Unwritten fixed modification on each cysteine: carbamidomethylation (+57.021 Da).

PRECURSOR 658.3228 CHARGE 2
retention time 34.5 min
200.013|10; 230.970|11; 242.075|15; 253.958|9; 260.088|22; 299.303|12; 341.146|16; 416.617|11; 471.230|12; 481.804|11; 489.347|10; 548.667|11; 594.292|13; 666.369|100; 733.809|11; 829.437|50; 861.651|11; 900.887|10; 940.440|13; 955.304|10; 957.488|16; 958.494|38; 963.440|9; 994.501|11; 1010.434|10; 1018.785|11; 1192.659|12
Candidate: DGSVQYPVSHAR [0.90]
Modified residues: none
Chemical formula: C56H86N18O19
Monoisotopic mass: 1314.6317 Da
Backbone bonds with an ion: 4 of 11
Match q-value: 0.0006
Measured neutral mass: 1314.631 Da
Order not shown by the fragments: D1-S3, P7-R12
Fragment annotation:
m/z 242.075: b3-H2O
m/z 260.088: b3
m/z 341.146: b4-H2O
m/z 666.369: y6
m/z 829.437: y7
m/z 957.488: y8

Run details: This sample is of Mus musculus origin. Sample conditions: strain: CD-1 IGS. Proteins were subjected to digestion with trypsin. Acquired on Orbitrap Fusion.